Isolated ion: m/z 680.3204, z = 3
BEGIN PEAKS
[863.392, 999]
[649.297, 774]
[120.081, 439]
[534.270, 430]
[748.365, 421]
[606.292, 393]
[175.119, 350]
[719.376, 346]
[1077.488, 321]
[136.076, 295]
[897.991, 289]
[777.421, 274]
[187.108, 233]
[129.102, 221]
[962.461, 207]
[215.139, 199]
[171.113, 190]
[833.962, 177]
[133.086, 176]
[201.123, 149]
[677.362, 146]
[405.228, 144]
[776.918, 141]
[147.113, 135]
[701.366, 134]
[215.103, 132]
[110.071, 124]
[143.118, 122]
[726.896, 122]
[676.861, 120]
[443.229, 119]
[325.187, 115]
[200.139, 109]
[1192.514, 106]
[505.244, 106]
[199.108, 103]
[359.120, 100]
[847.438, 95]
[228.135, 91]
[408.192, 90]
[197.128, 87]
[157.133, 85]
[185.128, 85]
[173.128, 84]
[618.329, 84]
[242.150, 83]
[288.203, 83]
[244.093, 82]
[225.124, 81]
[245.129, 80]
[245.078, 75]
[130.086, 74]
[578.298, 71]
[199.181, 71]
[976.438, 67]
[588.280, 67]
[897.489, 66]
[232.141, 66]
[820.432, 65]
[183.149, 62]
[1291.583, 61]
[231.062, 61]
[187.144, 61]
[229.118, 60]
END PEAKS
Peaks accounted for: 175.119 is y1 +R; 405.228 is y3 +MV; 534.270 is y4 +E; 649.297 is y5 +D; 748.365 is y6 +V; 863.392 is y7 +D; 1192.514 is y10 +DDV; 199.108 is b2 +TP; 443.229 is b4 +PF; 606.292 is b5 +Y; 719.376 is b6 +I; 847.438 is b7 +Q; 962.461 is b8 +D; 1077.488 is b9 +D; 1291.583 is b11 +VD; 588.280 is b5-H2O; 701.366 is b6-H2O; 171.113 is a2; 578.298 is a5; 187.108 is int DV-CO; 215.103 is int DV; 231.062 is int DD; 242.150 is int IQ; 244.093 is int QD; 245.078 is int DE; 245.129 is int PF; 359.120 is int QDD; 408.192 is int PFY; 505.244 is int PPFY; 618.329 is int PPFYI; 120.081 is immonium F; 136.076 is immonium Y
Top candidate: TPPFYIQDDVDVDEMVR (confidence 99%)
Modified residues: none
Precursor mass error: +2.0 ppm
Bond coverage: 13 of 16
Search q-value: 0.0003

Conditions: Enzyme used for proteolysis: trypsin. Peptides were fragmented with HCD and the spectra were recorded on Orbitrap Exploris 480.